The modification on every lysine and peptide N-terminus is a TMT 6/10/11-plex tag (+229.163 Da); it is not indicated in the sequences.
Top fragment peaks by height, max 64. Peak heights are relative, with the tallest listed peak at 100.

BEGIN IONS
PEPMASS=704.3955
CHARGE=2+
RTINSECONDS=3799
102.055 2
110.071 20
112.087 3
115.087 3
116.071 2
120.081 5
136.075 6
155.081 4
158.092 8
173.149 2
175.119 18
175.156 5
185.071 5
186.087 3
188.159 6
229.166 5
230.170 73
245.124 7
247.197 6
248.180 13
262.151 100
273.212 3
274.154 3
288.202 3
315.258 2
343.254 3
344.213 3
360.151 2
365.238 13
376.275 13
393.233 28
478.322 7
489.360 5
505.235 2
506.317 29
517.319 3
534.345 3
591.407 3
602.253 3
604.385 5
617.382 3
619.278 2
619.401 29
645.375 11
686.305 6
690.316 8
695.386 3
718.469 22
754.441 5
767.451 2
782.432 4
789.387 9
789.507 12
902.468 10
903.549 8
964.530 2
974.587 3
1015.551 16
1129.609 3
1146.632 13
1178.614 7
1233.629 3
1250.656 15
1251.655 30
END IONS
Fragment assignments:
imm. R-17	112.09
imm. Y	136.08
y1-17	158.09
y1	175.12
AN internal	186.09
cleaved tag	230.17
y2-17	245.12
y2	262.15
y3-17	360.15
a1	365.24
b1	393.23
a2	478.32
y5	505.24
b2	506.32
a3	591.41
y6-17	602.25
y6	619.28
b3	619.40
y7	690.32
prec-18^2+	695.39
b4	718.47
y8	789.39
b5	789.51
y9	902.47
b6	903.55
b7	974.59
y10	1015.55
b9-17	1129.61
b9	1146.63
Likeliest peptide: YLIVANAGDSR (prob. 99%)
Chemical formula: C59[13C]4H103N16[15N]O19; Intensity explained: 68%; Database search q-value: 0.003; Observed mass: 1406.776 Da

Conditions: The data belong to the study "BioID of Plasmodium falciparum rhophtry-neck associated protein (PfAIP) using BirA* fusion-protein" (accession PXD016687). Organism: Plasmodium falciparum. The sample: material: schizont-infected erythrocytes; genotype: PfAIP-2xFKBP-GFP with mCherry-FRB-BirA* ligase; extract: streptavidin enrichment of biotinylated proteins; method: TMT labelling, nanoLC-MS/MS Q Exactive Plus, positive DDA; mixed samples: rapalog-treated and untreated. The enzyme used for digestion was trypsin.